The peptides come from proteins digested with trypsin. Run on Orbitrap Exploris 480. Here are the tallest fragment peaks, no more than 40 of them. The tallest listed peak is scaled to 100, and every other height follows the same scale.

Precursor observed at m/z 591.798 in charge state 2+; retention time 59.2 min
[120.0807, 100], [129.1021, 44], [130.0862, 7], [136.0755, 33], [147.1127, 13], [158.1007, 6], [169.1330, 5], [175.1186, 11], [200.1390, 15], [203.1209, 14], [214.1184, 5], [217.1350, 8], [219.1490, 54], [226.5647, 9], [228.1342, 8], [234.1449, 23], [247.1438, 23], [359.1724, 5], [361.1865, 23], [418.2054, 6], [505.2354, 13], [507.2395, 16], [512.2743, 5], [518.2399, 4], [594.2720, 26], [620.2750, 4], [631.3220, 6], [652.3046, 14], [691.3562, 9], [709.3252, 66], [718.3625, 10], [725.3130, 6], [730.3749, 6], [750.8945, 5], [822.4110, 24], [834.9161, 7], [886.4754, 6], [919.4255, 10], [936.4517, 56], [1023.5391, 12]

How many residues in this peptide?
Length: 11 residues.

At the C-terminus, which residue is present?
R, that is, arginine.

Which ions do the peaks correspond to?
175.12 y1 +R | 418.21 y4 +GGE | 505.24 y5 +S | 652.30 y6 +F | 709.33 y7 +G | 936.45 y9 +NL | 247.14 b2 +FV | 361.19 b3 +N | 822.41 b8 | 919.43 y9-NH3 | 219.15 a2 | 200.14 int(NL-CO) | 214.12 int(VN) | 228.13 int(NL) | 120.08 F immonium

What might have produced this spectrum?
1) FVNLGFSGGER (confidence 99%)

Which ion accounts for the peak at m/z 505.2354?
m/z 505.2354, ion y5, the last 5 residues (SGGER), charge 1+.

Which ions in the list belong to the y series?
y1, y4, y5, y6, y7 and y9.

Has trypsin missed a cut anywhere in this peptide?
None were missed.

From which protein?
FeS assembly ATPase SufC (Ferpe_1683, H9UDZ8), residues 140 to 150.